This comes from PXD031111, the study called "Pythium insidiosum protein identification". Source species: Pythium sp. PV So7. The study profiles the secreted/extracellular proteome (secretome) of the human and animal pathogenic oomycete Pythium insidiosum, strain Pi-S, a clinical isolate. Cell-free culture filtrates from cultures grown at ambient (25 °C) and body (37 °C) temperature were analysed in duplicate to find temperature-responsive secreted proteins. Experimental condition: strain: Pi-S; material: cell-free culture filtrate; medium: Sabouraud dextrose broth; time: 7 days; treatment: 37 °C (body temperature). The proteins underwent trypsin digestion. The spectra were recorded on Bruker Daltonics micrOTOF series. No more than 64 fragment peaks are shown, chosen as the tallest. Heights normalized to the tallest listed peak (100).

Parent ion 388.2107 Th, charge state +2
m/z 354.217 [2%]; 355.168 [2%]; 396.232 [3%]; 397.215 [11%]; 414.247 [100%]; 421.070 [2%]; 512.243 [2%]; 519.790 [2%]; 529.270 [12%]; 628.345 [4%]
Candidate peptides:
1) VFDPAAR - 90%
Modifications: none
Share of listed intensity explained: 89%
Bond coverage: 2 of 6
Order taken from the database: V1-F2, P4-R7
Fragment assignments:
397.215  y4-NH3
414.247  y4
512.243  b5-H2O
529.270  y5